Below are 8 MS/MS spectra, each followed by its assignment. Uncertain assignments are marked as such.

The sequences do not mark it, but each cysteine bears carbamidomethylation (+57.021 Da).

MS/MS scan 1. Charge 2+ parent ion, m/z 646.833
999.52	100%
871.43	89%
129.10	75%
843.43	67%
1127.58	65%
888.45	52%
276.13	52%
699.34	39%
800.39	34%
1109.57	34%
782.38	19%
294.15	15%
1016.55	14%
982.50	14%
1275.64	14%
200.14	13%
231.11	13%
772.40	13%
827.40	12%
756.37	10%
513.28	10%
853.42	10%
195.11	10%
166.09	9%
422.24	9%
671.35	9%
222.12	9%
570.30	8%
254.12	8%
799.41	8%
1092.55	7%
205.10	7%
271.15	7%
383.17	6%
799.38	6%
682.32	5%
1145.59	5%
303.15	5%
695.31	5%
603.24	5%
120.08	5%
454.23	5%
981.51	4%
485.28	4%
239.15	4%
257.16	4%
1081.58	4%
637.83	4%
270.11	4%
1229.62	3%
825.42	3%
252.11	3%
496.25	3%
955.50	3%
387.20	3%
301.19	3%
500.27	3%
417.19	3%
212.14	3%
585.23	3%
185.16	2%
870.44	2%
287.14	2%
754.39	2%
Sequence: NRELGETAKQF
Confidence: 0.99
Ions assigned:
166.09 y1 +F
294.15 y2 +Q
422.24 y3 +K
271.15 b2 +NR
513.28 b4 +EL
570.30 b5 +G
699.34 b6 +E
800.39 b7 +T
871.43 b8 +A
999.52 b9 +K
500.27 b9(2+)
1127.58 b10 +Q
276.13 y2-H2O
254.12 b2-NH3
383.17 b3-NH3
496.25 b4-NH3
682.32 b6-NH3
782.38 b7-H2O
853.42 b8-H2O
981.51 b9-H2O
982.50 b9-NH3
1109.57 b10-H2O
485.28 a4
671.35 a6
772.40 a7
843.43 a8
637.83 precursor-H2O(2+)
200.14 internal-AK
257.16 internal-KQ
301.19 internal-TAK
120.08 imm F

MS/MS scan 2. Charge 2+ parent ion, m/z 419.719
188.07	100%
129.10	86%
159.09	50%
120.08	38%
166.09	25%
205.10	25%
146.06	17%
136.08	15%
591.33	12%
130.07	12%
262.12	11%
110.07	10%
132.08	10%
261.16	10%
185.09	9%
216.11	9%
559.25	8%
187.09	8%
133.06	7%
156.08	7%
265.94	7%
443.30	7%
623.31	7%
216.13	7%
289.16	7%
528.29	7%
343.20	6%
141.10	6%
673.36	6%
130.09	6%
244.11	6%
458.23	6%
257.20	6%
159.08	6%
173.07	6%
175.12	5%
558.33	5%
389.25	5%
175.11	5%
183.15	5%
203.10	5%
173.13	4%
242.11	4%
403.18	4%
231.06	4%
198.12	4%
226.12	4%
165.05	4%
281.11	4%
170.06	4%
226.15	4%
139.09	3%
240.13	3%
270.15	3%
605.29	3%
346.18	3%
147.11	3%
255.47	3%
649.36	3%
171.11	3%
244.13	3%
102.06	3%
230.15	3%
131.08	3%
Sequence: SKKVDDF
Confidence: 0.50
Ions assigned:
166.09 y1 +F
281.11 y2 +D
623.31 y5 +KVD
216.13 b2 +SK
443.30 b4 +KV
558.33 b5 +D
673.36 b6 +D
605.29 y5-H2O
198.12 b2-H2O
120.08 imm F

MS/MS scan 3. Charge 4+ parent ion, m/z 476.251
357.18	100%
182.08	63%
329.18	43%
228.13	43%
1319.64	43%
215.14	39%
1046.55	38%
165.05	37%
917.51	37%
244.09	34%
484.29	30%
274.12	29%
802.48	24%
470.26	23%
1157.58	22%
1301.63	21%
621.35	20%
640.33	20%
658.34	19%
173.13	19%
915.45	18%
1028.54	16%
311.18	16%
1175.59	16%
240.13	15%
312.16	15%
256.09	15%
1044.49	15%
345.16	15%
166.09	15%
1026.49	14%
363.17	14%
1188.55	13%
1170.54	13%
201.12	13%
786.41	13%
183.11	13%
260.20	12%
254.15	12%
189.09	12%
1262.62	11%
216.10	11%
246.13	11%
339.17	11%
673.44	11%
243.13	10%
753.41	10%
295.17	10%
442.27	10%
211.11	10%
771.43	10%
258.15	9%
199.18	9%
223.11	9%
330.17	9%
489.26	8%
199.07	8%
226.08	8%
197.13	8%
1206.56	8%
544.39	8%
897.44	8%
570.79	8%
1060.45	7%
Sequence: INELIGSEEDEERKKL
Confidence: 0.99
Ions assigned:
260.20 y2 +KL
544.39 y4 +RK
673.44 y5 +E
802.48 y6 +E
917.51 y7 +D
1046.55 y8 +E
1175.59 y9 +E
1262.62 y10 +S
1319.64 y11 +G
228.13 b2 +IN
357.18 b3 +E
470.26 b4 +L
1028.54 y8-H2O
1157.58 y9-H2O
1301.63 y11-H2O
211.11 b2-NH3
339.17 b3-H2O
329.18 a3
442.27 a4
215.14 internal-EL-CO
216.10 internal-NE-CO
226.08 internal-NE-H2O
240.13 internal-IGS-H2O
243.13 internal-EL
244.09 internal-NE
258.15 internal-IGS

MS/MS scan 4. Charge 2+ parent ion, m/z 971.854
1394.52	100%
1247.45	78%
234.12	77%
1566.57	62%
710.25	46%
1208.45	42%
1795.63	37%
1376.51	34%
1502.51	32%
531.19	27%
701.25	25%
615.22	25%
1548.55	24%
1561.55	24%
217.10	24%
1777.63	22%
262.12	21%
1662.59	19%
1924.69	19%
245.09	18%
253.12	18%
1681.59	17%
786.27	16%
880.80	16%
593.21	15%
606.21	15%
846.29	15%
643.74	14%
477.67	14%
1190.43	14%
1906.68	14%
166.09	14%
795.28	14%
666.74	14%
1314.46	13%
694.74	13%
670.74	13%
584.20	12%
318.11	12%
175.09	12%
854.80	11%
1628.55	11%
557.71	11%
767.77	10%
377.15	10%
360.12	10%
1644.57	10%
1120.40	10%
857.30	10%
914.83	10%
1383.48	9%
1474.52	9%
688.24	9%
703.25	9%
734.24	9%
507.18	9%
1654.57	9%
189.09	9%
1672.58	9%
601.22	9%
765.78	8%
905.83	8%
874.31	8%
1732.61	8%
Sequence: NFDGDGEGGATSGAGGNSTSF + a calcium ion in place of two protons (+37.947 Da) (site open)
Confidence: 0.40
Ions assigned:
166.09 y1 +F
253.12 y2 +S
1394.52 y16
1566.57 y18 +GD
1681.59 y19 +D
262.12 b2 +NF
377.15 b3 +D
606.21 b6 +GDG
1502.51 b17
1777.63 b20 +STS
1376.51 y16-H2O
1548.55 y18-H2O
245.09 b2-NH3
360.12 b3-NH3
1672.58 b19-H2O
234.12 a2
1474.52 a17
189.09 internal-TS

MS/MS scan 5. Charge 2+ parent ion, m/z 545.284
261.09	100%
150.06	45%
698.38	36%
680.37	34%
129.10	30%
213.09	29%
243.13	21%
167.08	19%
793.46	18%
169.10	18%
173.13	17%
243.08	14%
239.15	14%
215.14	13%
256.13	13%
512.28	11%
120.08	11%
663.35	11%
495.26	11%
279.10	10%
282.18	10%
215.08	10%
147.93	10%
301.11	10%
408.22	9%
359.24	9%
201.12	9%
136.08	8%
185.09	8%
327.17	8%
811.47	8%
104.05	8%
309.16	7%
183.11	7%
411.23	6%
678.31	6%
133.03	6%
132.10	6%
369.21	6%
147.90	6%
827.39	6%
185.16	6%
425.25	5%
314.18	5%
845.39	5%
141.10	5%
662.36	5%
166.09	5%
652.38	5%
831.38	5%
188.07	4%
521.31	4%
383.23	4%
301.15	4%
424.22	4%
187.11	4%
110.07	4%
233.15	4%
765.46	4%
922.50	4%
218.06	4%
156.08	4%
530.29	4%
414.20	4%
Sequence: QKSVSPAIEM
Confidence: 0.99
Ions assigned:
150.06 y1 +M
279.10 y2 +E
530.29 b5
314.18 b6(2+) +P
698.38 b7 +A
811.47 b8 +I
261.09 y2-H2O
239.15 b2-H2O
327.17 b3-NH3
425.25 b4-H2O
512.28 b5-H2O
680.37 b7-H2O
793.46 b8-H2O
922.50 b9-H2O
141.10 internal-PA-CO
167.08 internal-SP-H2O
169.10 internal-PA
185.09 internal-SP
187.11 internal-SV
215.14 internal-IE-CO
243.13 internal-IE
256.13 internal-SPA
282.18 internal-PAI
369.21 internal-SPAI
411.23 internal-PAIE
104.05 imm M

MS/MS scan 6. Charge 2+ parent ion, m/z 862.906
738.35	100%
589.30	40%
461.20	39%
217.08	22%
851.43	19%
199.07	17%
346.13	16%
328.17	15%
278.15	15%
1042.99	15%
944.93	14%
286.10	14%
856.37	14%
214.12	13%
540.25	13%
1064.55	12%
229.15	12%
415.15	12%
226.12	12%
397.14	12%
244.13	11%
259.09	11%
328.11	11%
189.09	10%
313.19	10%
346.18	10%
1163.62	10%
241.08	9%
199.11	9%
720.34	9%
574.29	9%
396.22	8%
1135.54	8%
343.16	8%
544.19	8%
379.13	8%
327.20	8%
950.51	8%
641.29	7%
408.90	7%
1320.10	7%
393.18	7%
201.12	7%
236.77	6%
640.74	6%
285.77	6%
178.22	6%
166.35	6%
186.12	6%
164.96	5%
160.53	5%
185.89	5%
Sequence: ESSEEVNVIPTFDKM
Confidence: 0.99
Ions assigned:
278.15 y2 +KM
393.18 y3 +D
540.25 y4 +F
738.35 y6 +PT
851.43 y7 +I
950.51 y8 +V
1064.55 y9 +N
1163.62 y10 +V
217.08 b2 +ES
720.34 y6-H2O
199.07 b2-H2O
286.10 b3-H2O
415.15 b4-H2O
544.19 b5-H2O
856.37 b8-H2O
189.09 a2
186.12 internal-VN-CO
199.11 internal-PT
214.12 internal-VN
241.08 internal-EE-H2O
244.13 internal-DK
259.09 internal-EE
313.19 internal-VNV
327.20 internal-NVI
328.11 internal-SEE-H2O
328.17 internal-PTF-H2O
343.16 internal-EVN
346.13 internal-SEE
346.18 internal-PTF
461.20 internal-PTFD
589.30 internal-PTFDK

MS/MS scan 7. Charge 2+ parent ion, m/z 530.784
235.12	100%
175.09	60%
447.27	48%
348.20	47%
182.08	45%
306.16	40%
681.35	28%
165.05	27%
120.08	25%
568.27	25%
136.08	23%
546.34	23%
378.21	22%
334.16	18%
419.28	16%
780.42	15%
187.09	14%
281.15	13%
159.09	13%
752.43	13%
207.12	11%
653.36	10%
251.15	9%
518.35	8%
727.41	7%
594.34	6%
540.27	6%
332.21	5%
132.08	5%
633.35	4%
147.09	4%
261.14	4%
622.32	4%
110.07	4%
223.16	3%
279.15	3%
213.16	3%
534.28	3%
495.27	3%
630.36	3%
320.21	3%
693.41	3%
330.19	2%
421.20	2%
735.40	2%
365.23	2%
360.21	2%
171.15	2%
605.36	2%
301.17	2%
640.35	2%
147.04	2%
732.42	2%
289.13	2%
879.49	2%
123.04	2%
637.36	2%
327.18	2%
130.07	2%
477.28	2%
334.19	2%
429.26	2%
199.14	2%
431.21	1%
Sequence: FWPHLVVY
Confidence: 0.99
Ions assigned:
182.08 y1 +Y
281.15 y2 +V
630.36 y5 +HLV
727.41 y6 +P
334.16 b2 +FW
431.21 b3 +P
568.27 b4 +H
681.35 b5 +L
780.42 b6 +V
879.49 b7 +V
306.16 a2
540.27 a4
653.36 a5
752.43 a6
348.20 internal-PHL
421.20 internal-WPH
447.27 internal-PHLV
534.28 internal-WPHL
546.34 internal-PHLVV
110.07 imm H
120.08 imm F
136.08 imm Y
159.09 imm W

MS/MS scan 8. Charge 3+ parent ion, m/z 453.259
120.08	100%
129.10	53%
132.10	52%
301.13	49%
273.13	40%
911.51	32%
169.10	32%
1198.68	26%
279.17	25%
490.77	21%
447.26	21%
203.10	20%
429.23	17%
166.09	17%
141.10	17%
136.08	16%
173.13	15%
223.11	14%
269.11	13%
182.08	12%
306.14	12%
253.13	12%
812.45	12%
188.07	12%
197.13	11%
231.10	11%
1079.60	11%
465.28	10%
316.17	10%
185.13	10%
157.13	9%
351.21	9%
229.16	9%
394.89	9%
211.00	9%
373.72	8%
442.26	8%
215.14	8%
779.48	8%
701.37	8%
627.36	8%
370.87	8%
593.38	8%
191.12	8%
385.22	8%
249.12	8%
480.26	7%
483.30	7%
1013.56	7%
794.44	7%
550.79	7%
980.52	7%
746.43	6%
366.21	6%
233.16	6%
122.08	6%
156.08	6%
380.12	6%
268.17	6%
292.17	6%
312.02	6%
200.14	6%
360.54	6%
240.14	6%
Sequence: HYKPASKVPAFL
Confidence: 0.99
Ions assigned:
132.10 y1 +L
279.17 y2 +F
465.28 y9(2+)
301.13 b2 +HY
429.23 b3 +K
812.45 b7
911.51 b8 +V
1079.60 b10 +PA
794.44 b7-H2O
273.13 a2
141.10 internal-PA-CO
169.10 internal-PA
197.13 internal-VP
268.17 internal-VPA
292.17 internal-YK
316.17 internal-PAF
483.30 internal-PASKV
120.08 imm F
136.08 imm Y

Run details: The sample originates from Caenorhabditis elegans. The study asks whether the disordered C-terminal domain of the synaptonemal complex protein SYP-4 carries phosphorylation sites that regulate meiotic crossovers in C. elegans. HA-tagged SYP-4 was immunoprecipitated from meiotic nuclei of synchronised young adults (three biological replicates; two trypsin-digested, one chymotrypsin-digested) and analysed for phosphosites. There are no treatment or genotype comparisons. Protein cleavage by chymotrypsin.